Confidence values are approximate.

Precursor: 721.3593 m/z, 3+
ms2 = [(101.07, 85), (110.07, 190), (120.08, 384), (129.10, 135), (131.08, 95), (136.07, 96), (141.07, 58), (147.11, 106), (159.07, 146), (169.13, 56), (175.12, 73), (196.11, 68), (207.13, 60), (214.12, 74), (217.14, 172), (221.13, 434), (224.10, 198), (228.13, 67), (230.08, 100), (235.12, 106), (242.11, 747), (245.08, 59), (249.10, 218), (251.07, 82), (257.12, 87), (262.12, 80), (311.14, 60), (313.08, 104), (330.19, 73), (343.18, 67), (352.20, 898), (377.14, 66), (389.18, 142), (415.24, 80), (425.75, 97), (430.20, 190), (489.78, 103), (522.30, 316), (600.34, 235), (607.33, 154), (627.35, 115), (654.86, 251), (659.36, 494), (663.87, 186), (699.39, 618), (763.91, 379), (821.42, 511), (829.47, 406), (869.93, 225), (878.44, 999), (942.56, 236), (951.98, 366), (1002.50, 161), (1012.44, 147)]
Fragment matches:
352.20  y3
522.30  y5
659.36  y6
330.19  y6++
829.47  y8
415.24  y8++
942.56  y9
663.87  y12++
699.39  y13++
763.91  y14++
821.42  y15++
878.44  y16++
951.98  y17++
1002.50  y18++
159.07  b2
869.93  y16-NH3++
141.07  b2-H2O
242.11  b3-H2O
389.18  b4-H2O
131.08  a2
207.13  int(PH-CO)
230.08  int(ND)
235.12  int(PH)
245.08  int(DE)
257.12  int(QQ)
262.12  int(FN)
377.14  int(FND)
101.07  imm(Q)
110.07  imm(H)
120.08  imm(F)
Best candidate: GTTFNDEAQQQLAVHGLPHV
Reliability: 99%
Modifications: none; Chemical formula: C94H144N28O31; Monoisotopic mass: 2161.0552 Da; Mass error: +0.4 ppm; Bond coverage: 12 of 19; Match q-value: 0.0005; From protein: GLOBIN domain-containing protein (HPBE_LOCUS7986, A0A183FL83); Protein positions: 129-148; Protein's organism: Heligmosomoides polygyrus; Order not shown by the fragments: G1-T2, A13-V14, G16-L17, P18-V20

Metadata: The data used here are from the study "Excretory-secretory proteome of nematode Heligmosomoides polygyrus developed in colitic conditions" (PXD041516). The material is from Heligmosomoides polygyrus bakeri. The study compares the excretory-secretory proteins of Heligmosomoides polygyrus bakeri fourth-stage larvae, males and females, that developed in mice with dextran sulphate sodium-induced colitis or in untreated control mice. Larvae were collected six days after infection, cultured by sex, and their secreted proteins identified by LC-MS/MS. Conditions of this sample: material: excretory-secretory products; time: L4 stage (6 days post infection). The enzyme used for digestion was trypsin. Instrument used: LTQ Orbitrap Elite.